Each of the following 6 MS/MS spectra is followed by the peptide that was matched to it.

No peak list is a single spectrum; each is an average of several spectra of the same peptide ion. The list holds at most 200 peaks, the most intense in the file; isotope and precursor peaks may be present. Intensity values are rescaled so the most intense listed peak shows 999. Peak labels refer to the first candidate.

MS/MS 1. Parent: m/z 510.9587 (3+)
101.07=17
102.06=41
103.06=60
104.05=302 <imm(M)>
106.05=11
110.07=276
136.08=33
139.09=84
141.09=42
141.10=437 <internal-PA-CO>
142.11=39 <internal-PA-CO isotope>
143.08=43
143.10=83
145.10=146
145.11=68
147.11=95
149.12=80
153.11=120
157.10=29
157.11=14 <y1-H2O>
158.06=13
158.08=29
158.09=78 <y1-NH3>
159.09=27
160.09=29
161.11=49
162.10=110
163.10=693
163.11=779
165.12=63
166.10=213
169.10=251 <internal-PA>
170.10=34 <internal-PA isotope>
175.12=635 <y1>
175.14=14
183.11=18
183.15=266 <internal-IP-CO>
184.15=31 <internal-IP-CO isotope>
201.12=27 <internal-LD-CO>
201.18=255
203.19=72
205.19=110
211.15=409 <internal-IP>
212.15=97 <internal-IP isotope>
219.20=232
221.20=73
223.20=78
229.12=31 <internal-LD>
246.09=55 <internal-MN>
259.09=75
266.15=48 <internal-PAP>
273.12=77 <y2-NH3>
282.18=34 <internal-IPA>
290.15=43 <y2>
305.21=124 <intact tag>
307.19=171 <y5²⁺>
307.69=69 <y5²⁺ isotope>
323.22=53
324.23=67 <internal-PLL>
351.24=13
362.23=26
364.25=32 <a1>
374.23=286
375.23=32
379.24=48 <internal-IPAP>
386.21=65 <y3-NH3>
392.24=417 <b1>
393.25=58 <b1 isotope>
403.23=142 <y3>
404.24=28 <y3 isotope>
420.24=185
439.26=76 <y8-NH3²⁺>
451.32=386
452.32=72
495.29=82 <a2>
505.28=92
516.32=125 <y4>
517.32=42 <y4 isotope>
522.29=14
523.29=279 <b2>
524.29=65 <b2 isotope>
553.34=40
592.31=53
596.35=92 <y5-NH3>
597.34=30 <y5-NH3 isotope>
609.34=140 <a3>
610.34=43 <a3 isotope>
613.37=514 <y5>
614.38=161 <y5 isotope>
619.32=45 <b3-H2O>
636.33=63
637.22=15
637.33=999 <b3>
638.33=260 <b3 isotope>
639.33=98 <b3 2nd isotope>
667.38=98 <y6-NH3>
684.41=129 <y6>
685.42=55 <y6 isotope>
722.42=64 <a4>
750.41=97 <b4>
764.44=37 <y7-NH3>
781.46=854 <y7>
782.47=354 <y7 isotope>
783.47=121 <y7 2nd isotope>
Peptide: (itraq8)-SMNIPAPLLDR
ID confidence: very strong, 99%
Calculated monoisotopic mass: 1529.8543 Da

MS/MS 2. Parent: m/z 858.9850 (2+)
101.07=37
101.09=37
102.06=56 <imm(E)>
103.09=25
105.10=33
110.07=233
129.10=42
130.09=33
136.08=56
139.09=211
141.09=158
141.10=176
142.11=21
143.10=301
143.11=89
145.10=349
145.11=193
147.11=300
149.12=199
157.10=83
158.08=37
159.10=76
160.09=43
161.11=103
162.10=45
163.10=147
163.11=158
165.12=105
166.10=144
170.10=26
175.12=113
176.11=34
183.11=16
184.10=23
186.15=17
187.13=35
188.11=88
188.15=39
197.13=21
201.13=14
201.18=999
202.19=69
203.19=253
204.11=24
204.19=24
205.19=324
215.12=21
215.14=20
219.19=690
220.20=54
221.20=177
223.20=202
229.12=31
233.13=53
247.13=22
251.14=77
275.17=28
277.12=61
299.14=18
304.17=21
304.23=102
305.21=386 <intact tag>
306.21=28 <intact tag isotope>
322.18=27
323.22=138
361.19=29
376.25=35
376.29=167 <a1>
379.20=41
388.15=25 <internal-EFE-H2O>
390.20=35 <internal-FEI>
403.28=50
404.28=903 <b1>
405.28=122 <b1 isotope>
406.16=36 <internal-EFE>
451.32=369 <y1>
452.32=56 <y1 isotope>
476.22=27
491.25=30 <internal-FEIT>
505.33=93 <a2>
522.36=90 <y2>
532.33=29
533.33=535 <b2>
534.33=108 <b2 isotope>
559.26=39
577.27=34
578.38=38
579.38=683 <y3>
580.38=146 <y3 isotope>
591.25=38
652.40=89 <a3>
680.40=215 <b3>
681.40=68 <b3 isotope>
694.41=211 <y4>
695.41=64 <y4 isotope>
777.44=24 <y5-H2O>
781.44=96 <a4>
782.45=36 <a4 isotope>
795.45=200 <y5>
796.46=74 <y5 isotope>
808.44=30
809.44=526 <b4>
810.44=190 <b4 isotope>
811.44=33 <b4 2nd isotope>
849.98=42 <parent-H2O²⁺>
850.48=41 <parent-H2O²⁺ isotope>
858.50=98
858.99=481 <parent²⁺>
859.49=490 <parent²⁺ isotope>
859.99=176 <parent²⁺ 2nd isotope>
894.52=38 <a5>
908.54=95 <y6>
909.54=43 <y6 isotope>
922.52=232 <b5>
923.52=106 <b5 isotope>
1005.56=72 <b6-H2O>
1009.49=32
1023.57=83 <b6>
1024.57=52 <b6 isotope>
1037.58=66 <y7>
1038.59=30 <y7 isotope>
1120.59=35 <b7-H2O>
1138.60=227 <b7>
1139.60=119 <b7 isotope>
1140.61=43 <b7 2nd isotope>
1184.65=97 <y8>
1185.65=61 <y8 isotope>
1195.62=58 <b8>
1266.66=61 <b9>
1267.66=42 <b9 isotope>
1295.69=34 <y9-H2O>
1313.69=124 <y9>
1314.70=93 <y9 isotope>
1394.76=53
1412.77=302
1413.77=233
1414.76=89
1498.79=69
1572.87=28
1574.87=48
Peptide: (itraq8)-VEFEITN(deam)GAK(itraq8)
ID confidence: very strong, 99%
Calculated monoisotopic mass: 1715.9555 Da

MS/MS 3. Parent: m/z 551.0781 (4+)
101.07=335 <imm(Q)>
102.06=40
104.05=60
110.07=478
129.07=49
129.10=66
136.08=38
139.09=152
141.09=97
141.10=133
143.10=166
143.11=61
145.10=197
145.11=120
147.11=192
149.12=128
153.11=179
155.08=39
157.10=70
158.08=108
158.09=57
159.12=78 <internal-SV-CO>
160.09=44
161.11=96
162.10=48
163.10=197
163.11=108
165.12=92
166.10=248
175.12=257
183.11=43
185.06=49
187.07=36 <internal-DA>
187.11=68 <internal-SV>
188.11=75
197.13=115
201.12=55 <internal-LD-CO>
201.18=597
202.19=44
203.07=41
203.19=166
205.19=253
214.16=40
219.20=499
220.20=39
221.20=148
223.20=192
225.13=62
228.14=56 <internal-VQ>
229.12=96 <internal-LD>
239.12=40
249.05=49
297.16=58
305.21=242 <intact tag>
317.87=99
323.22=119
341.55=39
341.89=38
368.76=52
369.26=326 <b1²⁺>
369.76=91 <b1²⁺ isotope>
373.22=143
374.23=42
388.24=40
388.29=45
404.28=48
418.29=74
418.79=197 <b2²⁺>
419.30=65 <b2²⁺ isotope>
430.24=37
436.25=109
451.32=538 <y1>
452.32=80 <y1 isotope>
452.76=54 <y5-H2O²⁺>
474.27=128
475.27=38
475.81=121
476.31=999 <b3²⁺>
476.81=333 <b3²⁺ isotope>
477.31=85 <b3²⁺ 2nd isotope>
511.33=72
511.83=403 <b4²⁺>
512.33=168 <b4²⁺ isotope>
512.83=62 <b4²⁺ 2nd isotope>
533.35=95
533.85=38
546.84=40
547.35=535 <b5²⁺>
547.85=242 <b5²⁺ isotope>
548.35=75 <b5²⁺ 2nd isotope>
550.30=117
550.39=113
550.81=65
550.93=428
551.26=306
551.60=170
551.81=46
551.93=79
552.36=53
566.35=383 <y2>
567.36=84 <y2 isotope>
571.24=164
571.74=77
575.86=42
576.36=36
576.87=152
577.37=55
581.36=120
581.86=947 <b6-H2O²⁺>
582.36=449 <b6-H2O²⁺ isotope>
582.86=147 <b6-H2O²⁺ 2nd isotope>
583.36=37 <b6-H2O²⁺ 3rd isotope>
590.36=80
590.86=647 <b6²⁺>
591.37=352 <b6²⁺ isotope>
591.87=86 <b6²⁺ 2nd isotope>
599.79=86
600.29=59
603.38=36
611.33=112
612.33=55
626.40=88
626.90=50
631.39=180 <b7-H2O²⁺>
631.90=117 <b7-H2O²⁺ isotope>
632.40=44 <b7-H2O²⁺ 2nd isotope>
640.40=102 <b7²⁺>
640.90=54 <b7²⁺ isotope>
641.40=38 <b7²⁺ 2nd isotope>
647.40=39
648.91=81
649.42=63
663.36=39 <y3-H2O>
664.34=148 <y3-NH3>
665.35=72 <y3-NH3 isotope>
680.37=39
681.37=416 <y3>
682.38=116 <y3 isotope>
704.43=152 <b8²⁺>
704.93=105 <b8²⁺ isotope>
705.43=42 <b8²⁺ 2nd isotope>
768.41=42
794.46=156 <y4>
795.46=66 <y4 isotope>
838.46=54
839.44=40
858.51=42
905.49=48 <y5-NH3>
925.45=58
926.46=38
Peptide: (itraq8)-K(itraq8)VDAASVQLDDK(itraq8)
ID confidence: very strong, 99%
Calculated monoisotopic mass: 2200.2831 Da

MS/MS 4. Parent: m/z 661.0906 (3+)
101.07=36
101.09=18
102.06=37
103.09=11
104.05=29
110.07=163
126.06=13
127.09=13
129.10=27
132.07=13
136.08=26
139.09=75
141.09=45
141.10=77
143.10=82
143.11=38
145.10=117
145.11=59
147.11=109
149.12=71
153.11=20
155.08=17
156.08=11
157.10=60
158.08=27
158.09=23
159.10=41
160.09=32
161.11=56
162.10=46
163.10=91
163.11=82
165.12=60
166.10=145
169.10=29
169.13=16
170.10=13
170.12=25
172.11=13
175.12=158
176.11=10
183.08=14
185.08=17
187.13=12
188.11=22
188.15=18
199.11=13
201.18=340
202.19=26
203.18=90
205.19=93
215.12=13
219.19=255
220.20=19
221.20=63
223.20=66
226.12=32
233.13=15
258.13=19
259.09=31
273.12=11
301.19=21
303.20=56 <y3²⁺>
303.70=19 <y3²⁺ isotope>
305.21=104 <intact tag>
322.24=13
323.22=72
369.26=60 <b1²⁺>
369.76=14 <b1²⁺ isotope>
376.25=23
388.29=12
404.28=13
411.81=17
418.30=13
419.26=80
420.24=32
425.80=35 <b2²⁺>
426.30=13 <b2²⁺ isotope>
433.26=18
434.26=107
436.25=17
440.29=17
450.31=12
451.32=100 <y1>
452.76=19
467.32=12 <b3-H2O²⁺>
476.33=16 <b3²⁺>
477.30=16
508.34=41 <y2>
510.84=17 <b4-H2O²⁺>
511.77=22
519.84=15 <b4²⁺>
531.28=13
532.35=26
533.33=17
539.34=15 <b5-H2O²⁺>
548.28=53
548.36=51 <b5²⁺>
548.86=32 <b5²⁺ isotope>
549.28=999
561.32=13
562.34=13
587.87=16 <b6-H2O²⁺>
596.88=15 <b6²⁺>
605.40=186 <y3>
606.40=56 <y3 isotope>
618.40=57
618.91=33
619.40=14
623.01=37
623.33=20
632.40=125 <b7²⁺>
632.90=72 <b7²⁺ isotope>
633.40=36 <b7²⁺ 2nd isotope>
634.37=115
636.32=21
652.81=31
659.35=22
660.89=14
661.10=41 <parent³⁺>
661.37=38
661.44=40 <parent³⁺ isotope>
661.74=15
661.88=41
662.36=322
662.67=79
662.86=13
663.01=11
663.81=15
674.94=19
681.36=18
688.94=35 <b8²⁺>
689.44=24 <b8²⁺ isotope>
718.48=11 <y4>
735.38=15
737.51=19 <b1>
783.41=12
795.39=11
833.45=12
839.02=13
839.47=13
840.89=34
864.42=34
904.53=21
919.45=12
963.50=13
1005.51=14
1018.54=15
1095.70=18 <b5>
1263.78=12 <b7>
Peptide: (itraq8)-K(itraq8)LTSGPALPGK(itraq8)
ID confidence: strong, 90%
Calculated monoisotopic mass: 1980.2500 Da

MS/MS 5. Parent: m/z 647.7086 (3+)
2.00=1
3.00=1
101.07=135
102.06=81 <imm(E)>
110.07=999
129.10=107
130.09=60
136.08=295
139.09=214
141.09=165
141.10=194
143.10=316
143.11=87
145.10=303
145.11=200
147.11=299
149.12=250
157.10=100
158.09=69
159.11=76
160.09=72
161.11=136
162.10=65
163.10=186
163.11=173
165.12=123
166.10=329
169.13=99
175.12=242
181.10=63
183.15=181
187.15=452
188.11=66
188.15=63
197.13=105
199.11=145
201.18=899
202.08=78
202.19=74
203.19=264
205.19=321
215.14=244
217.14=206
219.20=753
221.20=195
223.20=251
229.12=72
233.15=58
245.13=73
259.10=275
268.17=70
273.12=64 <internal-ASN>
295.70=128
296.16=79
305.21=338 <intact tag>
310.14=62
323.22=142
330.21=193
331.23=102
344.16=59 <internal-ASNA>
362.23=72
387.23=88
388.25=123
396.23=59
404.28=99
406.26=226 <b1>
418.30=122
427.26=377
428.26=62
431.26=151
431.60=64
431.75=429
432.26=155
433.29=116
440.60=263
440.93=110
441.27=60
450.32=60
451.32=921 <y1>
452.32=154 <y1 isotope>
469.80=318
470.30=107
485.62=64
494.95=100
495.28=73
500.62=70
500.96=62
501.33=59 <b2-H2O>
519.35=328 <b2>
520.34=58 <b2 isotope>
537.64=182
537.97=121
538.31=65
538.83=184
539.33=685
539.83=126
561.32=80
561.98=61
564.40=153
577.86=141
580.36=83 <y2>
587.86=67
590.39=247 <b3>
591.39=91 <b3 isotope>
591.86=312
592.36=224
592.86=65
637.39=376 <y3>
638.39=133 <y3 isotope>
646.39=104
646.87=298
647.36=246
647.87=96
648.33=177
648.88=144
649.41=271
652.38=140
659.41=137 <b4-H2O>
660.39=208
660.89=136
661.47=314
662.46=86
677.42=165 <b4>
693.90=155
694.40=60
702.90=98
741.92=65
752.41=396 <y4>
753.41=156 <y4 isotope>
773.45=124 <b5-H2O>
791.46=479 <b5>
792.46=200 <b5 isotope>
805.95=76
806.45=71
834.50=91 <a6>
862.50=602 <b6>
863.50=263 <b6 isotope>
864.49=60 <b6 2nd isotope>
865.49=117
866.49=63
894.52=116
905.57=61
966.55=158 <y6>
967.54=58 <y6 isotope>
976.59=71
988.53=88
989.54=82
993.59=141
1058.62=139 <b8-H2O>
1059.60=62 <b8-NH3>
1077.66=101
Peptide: (itraq8)-TIASNAITIN(deam)GEK(itraq8)
ID confidence: very strong, 99%
Calculated monoisotopic mass: 1940.1040 Da

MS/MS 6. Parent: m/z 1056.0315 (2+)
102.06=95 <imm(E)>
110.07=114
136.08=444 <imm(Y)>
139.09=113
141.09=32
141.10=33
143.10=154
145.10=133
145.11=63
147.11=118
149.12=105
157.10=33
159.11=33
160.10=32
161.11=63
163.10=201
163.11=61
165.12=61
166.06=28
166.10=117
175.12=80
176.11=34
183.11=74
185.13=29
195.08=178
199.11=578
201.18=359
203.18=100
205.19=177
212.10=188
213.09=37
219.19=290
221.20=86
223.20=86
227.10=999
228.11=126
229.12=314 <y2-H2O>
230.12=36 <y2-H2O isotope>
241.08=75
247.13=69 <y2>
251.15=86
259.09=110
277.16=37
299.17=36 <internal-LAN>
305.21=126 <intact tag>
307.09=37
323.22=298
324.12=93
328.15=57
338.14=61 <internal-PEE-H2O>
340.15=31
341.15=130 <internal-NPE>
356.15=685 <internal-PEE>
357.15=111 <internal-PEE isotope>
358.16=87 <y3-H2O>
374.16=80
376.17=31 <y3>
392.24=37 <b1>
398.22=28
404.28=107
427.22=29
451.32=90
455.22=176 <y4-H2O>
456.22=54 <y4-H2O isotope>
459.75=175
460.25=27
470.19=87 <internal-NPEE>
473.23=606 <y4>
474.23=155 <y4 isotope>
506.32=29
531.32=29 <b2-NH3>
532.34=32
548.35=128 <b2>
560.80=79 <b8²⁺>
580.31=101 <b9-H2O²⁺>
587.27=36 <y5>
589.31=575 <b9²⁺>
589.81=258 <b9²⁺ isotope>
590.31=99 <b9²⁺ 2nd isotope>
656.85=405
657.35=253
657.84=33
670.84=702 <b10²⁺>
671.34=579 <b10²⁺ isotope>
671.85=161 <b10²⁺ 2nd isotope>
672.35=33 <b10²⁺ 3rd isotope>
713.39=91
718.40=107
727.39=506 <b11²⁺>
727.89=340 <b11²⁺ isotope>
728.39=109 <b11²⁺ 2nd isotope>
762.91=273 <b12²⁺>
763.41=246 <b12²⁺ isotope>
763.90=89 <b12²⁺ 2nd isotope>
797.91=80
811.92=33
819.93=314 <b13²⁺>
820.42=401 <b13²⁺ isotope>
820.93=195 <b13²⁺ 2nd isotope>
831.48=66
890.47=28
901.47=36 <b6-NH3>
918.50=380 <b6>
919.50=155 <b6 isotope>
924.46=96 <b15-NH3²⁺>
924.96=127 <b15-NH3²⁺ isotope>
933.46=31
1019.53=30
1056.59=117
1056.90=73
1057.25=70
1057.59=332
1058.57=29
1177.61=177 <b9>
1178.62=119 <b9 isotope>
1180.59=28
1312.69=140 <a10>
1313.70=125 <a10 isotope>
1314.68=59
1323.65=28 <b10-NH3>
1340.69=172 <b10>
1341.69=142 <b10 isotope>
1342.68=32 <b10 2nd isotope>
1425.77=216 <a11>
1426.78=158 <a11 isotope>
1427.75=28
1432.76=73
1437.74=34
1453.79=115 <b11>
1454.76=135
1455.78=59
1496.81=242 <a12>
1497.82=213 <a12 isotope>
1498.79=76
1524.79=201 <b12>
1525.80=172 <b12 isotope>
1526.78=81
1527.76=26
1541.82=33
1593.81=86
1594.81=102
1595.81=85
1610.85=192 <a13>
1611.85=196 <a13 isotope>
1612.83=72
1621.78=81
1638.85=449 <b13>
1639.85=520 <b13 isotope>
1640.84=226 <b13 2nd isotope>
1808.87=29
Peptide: (itraq8)-SRPTGDTTGYLANPEEV
ID confidence: very strong, 99%
Calculated monoisotopic mass: 2110.0485 Da

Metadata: This sample is of Escherichia coli origin. For these spectra the fragmentation method was HCD.